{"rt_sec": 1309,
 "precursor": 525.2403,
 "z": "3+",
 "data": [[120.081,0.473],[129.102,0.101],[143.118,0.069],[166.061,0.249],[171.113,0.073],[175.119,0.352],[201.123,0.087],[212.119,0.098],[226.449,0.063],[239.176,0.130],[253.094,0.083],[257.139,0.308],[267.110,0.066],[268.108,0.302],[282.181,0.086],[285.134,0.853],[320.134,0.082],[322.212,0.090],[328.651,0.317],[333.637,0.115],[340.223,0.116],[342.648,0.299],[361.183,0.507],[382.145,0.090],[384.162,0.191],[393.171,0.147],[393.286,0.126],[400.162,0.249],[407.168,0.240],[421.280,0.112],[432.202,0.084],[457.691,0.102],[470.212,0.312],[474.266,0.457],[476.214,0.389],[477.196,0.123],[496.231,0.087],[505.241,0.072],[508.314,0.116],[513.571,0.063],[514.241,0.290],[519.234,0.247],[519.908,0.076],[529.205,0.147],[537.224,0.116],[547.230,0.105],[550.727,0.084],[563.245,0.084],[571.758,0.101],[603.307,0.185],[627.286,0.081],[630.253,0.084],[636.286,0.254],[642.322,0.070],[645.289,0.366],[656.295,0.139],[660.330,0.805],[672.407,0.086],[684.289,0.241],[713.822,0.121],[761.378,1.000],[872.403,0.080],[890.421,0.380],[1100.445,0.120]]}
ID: FHFDHETGEIGER
P(correct): 99%
Formula: C69H96N20O23
Matched intensity: 74%
Bonds covered: 11 of 12
Residues whose order the peaks leave open: G11-E12
Peak annotations: y1 +R (175.119) | y3 +GE (361.183) | y4 +I (474.266) | y5 +E (603.307) | y6 +G (660.330) | y7 +T (761.378) | y8 +E (890.421) | y9++ +H (514.241) | y10++ +D (571.758) | y11++ +F (645.289) | y12++ +H (713.822) | y12+++ (476.214) | b2 +FH (285.134) | b3 +F (432.202) | b4 +D (547.230) | b5 +H (684.289) | b5++ (342.648) | b6++ +E (407.168) | b7++ +T (457.691) | b9 +GE (1100.445) | b9++ (550.727) | y6-H2O (642.322) | y8-H2O (872.403) | y9-H2O++ (505.241) | y10-NH3++ (563.245) | y11-H2O++ (636.286) | b8-H2O++ (477.196) | a2 (257.139) | a5 (656.295) | precursor-H2O+++ (519.234) | internal IG-CO (143.118) | internal IG (171.113) | internal DH (253.094) | internal HE (267.110) | internal HFD (400.162) | internal FDHE (529.205) | internal HFDH (537.224) | F immonium (120.081)

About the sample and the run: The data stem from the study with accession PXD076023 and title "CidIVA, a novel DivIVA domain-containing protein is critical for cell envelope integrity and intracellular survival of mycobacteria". Proteins were proteolysed with trypsin. Peptides were fragmented with HCD and the spectra were recorded on orbitrap.